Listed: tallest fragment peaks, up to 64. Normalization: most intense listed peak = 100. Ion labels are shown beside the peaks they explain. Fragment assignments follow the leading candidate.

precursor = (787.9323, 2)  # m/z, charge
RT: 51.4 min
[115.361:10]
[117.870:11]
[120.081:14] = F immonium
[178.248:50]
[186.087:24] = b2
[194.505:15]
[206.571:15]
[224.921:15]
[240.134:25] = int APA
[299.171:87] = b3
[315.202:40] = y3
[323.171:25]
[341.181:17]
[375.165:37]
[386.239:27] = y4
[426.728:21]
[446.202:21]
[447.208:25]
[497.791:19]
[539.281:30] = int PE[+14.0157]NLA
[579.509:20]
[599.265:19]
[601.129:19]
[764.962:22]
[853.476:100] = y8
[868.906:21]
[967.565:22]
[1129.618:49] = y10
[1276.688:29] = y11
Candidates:
- NALFYLPE[+14.0157]NLAPAK | 35%
Observed mass: 1573.850 Da

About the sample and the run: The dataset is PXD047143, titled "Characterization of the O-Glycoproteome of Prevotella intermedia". Sample source (organism): Prevotella intermedia ATCC 25611 = DSM 20706. Experimental condition: strain: ATCC 25611. Protein cleavage by trypsin. Measurements were performed with Orbitrap Fusion Lumos as the instrument.